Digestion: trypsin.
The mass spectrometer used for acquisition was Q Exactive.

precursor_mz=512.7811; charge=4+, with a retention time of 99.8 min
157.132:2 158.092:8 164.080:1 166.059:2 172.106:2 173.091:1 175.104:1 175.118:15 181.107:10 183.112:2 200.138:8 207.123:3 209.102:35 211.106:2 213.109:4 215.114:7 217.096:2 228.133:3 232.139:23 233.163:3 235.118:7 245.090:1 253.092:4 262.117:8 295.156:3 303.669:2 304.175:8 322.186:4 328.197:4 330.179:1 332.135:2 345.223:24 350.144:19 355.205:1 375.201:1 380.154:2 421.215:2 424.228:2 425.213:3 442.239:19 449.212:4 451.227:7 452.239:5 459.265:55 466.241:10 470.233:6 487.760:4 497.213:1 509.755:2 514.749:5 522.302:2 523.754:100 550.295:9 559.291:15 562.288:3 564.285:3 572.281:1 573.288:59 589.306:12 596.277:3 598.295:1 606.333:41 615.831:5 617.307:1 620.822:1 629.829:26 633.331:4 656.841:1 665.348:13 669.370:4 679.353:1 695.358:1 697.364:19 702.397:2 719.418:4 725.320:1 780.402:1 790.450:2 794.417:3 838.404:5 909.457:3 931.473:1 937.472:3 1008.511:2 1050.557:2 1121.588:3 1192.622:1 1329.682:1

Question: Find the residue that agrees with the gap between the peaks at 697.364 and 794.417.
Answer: gap=97.053; residue=proline (P); residue mass=97.053

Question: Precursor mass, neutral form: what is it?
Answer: Neutral mass: 2047.095 Da; formula: (m/z − 1.00728) × 4.

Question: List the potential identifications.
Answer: HALEVFPHDVLALFNLGR
Chance of being right: 99%

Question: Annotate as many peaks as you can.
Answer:
b(9)^2+ 523.754
b(10)^2+ 573.288
y(4) 459.265
y(5) 606.333
b(2) 209.102
b(11)^2+ 629.829
y(3) 345.223
y(2) 232.139
b(6) 697.364
PHD internal 350.144
y(4)-NH3 442.239
y(1) 175.118
b(12)^2+ 665.348
y(5)-NH3 589.306
b(8)^2+ 466.241
a(2) 181.107
b(5) 550.295
y(1)-NH3 158.092
FN internal 262.117
b(3)-H2O 304.175
NL-CO internal 200.138
y(2)-NH3 215.114
PH internal 235.118
b(4) 451.227
b(9)-H2O^2+ 514.749
b(3) 322.186
PHDV internal 449.212
y(3)-NH3 328.197
y(6) 719.418
a(6) 669.370
PHDVLA internal 633.331
HD internal 253.092
b(7) 794.417
NL internal 228.133
y(5)-NH3^2+ 295.156
PH-CO internal 207.123
b(10)-H2O^2+ 564.285
y(5)^2+ 303.669
y(7) 790.450
a(5) 522.302
LFN internal 375.201
b(11)-H2O^2+ 620.822
b(8) 931.473
FPHD internal 497.213
b(6)-H2O 679.353
b(12) 1329.682